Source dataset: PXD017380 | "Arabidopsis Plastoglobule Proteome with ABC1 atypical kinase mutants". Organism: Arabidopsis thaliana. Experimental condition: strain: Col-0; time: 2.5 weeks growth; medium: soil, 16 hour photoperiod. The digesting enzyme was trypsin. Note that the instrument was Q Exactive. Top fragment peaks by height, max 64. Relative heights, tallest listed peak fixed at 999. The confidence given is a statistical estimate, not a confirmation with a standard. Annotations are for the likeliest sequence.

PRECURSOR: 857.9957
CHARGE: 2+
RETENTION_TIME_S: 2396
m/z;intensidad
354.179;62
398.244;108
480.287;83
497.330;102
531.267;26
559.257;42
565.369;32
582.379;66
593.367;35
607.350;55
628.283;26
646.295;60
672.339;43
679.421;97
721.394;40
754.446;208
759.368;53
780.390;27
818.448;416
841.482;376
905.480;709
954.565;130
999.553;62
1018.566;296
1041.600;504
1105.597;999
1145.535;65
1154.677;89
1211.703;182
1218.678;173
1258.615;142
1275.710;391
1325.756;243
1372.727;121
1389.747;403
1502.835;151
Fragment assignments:
607.35 y5
721.39 y6
818.45 y7
905.48 y8
1018.57 y9
1105.60 y10
1218.68 y11
1275.71 y12
1389.75 y13
1502.84 y14
754.45 y7-CH4SO
841.48 y8-CH4SO
954.57 y9-CH4SO
1041.60 y10-CH4SO
1154.68 y11-CH4SO
1211.70 y12-CH4SO
1325.76 y13-CH4SO
1372.73 y13-NH3
480.29 b5-NH3
593.37 b6-NH3
679.42 b7-H2O
398.24 internal INGL
559.26 internal PNSM[+15.9949]L
672.34 internal PNSM[+15.9949]LI
Proposed peptide: LVINGLSISPNSM[+15.9949]LIK
Confidence: confident
Mods: oxidation on M13 | Calculated mass: 1713.9699 Da | Precursor error: +4.1 ppm | Matched intensity: 89% | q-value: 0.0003 | Observed mass: 1713.977 Da | Order not fixed by the main ion series: L1-V2, S12-K16